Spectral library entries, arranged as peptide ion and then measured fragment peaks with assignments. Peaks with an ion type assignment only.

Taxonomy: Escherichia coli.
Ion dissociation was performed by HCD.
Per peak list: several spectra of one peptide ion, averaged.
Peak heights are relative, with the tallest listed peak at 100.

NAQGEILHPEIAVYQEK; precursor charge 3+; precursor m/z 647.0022
• 136.076,28 <imm Y>
• 147.113,21 <y1>
• 158.092,84 <a2>
• 169.061,10 <b2-17>
• 186.087,45 <b2>
• 187.071,5 <internal GE>
• 199.108,5 <internal PE-28>
• 200.103,7 <internal AQ>
• 223.155,6 <internal LH-28>
• 227.102,15 <internal PE>
• 235.118,6 <internal HP>
• 251.150,20 <internal LH>
• 258.145,20 <y2-18>
• 276.155,20 <y2>
• 292.129,10 <internal YQ>
• 297.119,13 <b3-17>
• 300.155,18 <internal GEI>
• 314.146,18 <b3>
• 315.130,9 <internal QGE>
• 340.186,6 <internal PEI>
• 364.234,8 <internal ILH>
• 386.203,9 <y3-18>
• 387.187,10 <y3-17>
• 404.213,10 <y3>
• 411.223,7 <internal PEIA>
• 510.292,6 <internal PEIAV>
• 567.277,37 <y4>
• 666.345,13 <y5>
• 673.355,4 <internal PEIAVY>
• 678.356,9 <b13-17^2>
• 737.382,17 <y6>
• 813.429,15 <y14^2>
• 850.465,13 <y7>
• 868.946,11 <y15-17^2>
• 979.508,6 <y8>
• 1076.561,100 <y9>
• 1213.620,17 <y10>
Posterior probability: 99%